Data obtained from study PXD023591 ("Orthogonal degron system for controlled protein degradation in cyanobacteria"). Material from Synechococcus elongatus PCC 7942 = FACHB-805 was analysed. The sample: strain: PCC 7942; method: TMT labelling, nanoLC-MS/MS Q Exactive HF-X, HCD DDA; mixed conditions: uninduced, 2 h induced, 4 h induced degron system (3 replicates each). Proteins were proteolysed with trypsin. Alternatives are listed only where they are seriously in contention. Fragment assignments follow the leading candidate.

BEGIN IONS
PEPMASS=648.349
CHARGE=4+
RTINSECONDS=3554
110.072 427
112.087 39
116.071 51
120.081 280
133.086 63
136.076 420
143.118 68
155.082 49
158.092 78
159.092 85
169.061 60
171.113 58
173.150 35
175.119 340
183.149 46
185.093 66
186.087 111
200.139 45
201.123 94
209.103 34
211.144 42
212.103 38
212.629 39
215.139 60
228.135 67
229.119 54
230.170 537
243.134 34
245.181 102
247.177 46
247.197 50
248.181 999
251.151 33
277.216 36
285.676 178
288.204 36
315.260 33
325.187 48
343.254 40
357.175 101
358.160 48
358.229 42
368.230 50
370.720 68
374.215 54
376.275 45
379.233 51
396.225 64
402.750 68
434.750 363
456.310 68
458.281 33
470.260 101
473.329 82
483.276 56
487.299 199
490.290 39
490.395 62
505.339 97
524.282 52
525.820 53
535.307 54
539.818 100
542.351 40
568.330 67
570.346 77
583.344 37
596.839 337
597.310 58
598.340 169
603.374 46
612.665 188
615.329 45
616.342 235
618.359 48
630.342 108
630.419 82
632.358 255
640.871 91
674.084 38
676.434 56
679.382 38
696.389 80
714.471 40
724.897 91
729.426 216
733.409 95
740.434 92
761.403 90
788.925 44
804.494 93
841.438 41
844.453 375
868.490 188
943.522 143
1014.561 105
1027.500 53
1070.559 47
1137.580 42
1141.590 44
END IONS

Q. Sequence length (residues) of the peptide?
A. Its length is 22 residues.

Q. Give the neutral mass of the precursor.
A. First m/z − 1.00728, then × 4: 2589.367 Da.

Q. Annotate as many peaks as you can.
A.
| m/z | ion |
|---|---|
| 175.119 | y1 +R |
| 374.215 | y3 +QA |
| 487.299 | y4 +I |
| 616.342 | y5 +E |
| 729.426 | y6 +I |
| 844.453 | y7 +D |
| 943.522 | y8 +V |
| 1014.561 | y9 +A |
| 343.254 | b1 +[TMT6plex]-I |
| 490.290 | b2 +M[Oxidation] |
| 603.374 | b3 +I |
| 740.434 | b4 +H |
| 370.720 | b4 2+ |
| 868.490 | b5 +Q |
| 434.750 | b5 2+ |
| 483.276 | b6 2+ +P |
| 539.818 | b7 2+ +L |
| 568.330 | b8 2+ +G |
| 596.839 | b9 2+ +G |
| 632.358 | b10 2+ +A |
| 696.389 | b11 2+ +Q |
| 724.897 | b12 2+ +G |
| 788.925 | b13 2+ +Q |
| 158.092 | y1-NH3 |
| 676.434 | b4-CH4SO |
| 804.494 | b5-CH4SO |
| 315.260 | a1 |
| 186.087 | int. GGA |
| 228.135 | int. LGG |
| 325.187 | int. PLGG |
| 358.160 | int. DIE |
| 396.225 | int. QPLG |
| 524.282 | int. PLGGAQ |
| 110.072 | immonium H |
| 112.087 | immonium R-NH3 |
| 230.170 | whole tag |

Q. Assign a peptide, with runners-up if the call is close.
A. [TMT6plex]-IM[Oxidation]IHQPLGGAQGQAVDIEIQAR
Confidence: 90%

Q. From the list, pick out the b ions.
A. b1, b2, b3, b4, b5, b6, b7, b8, b9, b10, b11, b12 and b13.

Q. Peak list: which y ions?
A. y1, y3, y4, y5, y6, y7, y8 and y9.

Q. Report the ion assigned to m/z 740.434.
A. What appears at m/z 740.434 is b4, namely the first 4 residues (IMIH), charge 1+.

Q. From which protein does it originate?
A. ATP-dependent Clp protease proteolytic subunit 2 (clpP2, O34125), residues 154 to 175.